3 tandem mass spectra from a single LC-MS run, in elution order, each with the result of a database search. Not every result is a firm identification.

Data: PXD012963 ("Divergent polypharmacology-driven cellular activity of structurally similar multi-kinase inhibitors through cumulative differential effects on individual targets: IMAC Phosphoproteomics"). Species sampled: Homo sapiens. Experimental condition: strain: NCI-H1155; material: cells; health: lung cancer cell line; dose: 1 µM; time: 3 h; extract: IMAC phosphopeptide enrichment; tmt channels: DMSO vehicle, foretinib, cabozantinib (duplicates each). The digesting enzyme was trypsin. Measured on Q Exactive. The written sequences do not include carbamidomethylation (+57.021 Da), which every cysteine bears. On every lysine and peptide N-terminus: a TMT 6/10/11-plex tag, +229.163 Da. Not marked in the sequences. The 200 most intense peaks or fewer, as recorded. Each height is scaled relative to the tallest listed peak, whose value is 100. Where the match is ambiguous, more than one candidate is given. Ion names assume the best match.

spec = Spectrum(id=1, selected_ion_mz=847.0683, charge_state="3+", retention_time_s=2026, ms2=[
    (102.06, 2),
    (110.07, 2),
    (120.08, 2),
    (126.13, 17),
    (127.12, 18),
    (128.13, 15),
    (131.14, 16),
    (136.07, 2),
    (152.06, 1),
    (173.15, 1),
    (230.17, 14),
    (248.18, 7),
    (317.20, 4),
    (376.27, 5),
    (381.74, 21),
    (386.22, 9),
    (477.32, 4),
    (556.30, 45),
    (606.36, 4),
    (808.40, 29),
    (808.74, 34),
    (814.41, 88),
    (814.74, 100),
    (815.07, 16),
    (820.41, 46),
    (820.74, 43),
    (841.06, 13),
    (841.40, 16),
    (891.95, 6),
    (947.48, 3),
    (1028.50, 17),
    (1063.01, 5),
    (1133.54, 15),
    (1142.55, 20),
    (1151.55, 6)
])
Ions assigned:
102.06 → imm E
120.08 → imm F
126.13 → reporter ion
127.12 → reporter ion
128.13 → reporter ion
131.14 → reporter ion
230.17 → intact tag
317.20 → b1
376.27 → y1
381.74 → y4++
386.22 → b2-H3PO4
477.32 → y2
556.30 → y7++
606.36 → y3
814.41 → prec-H3PO4+++
814.74 → prec-H3PO4+++ 13C
815.07 → prec-H3PO4+++ 13C2
841.06 → prec-H2O+++
841.40 → prec-H2O+++ 13C
891.95 → y13++
1028.50 → y16++
1063.01 → y17-H3PO4++
Top candidate: SS(+79.97)GSETEQVVDFSDRETK, probability 75%; SSGS(+79.97)ETEQVVDFSDRETK, probability 10%

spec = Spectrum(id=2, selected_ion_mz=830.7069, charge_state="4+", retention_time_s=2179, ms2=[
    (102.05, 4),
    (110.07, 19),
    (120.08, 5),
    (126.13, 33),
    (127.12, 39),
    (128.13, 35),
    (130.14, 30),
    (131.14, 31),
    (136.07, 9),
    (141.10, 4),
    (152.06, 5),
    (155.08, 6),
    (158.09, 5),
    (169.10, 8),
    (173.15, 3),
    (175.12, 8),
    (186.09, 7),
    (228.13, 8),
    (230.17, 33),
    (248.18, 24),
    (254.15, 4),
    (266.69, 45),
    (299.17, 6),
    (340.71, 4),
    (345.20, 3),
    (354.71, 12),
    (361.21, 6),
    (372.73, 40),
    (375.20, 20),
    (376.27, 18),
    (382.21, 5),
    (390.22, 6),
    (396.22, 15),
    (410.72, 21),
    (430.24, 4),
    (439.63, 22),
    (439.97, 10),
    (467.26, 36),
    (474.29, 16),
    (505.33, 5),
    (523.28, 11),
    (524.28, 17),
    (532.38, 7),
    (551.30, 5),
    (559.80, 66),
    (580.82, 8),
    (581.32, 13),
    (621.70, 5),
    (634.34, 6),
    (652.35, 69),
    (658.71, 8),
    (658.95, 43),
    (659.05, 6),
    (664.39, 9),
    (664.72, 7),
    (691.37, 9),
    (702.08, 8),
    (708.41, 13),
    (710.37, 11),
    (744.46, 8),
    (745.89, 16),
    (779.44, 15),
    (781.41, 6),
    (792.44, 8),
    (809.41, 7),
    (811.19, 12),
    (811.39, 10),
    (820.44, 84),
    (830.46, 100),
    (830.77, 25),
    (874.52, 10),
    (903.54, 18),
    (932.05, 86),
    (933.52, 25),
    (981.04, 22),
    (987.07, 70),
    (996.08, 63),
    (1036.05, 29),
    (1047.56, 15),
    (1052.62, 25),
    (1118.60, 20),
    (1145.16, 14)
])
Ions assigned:
102.05 → imm E
120.08 → imm F
126.13 → reporter ion
127.12 → reporter ion
128.13 → reporter ion
130.14 → reporter ion
131.14 → reporter ion
141.10 → internal AP-CO
158.09 → internal NA-CO
169.10 → internal AP
186.09 → internal NA
228.13 → internal IN
230.17 → intact tag
299.17 → internal AIN
376.27 → y1
396.22 → internal PAIN
439.63 → y5+++
439.97 → y5+++ 13C
581.32 → b3
634.34 → b4-H2O
652.35 → b4
658.95 → y5++
792.44 → a6
820.44 → b6
903.54 → y10-H3PO4++
932.05 → y11-H3PO4++
933.52 → b7
981.04 → y11++
996.08 → y12-H3PO4++
1036.05 → y12-H2O++
1047.56 → b8
1052.62 → y13-H3PO4++
1118.60 → b9
1145.16 → y15-H3PO4++
Top candidate: TYSAPAINAIQGGSFES(+79.97)PKKEK, probability 75%; TYSAPAINAIQGGS(+79.97)FESPKKEK, probability 25%

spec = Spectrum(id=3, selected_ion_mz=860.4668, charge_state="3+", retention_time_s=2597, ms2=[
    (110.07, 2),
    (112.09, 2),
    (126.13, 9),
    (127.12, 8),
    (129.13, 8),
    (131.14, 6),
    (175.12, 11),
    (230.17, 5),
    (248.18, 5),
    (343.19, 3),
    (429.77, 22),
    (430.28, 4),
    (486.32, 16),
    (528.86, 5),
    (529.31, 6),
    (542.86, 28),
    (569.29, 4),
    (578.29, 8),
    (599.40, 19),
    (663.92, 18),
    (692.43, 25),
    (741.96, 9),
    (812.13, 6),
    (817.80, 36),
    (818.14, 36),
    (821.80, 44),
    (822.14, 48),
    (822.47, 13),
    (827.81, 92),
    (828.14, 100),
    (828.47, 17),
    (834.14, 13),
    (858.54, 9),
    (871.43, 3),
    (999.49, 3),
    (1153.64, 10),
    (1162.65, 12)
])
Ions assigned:
112.09 → imm R-NH3
126.13 → reporter ion
127.12 → reporter ion
129.13 → reporter ion
131.14 → reporter ion
175.12 → y1
230.17 → intact tag
343.19 → y6-H3PO4++
429.77 → b4++
430.28 → b4++ 13C
486.32 → b5++
529.31 → y4
542.86 → b6++
578.29 → y11-H3PO4++
599.40 → b7++
663.92 → b8++
692.43 → b9++
741.96 → b10++
827.81 → prec-H3PO4+++
828.14 → prec-H3PO4+++ 13C
828.47 → prec-H3PO4+++ 13C2
858.54 → b4
871.43 → y8-H3PO4
999.49 → y9-H3PO4
Top candidate: KGVDLLLEGVQGESS(+79.97)PTRR, probability 80%; KGVDLLLEGVQGES(+79.97)SPTRR, probability 15%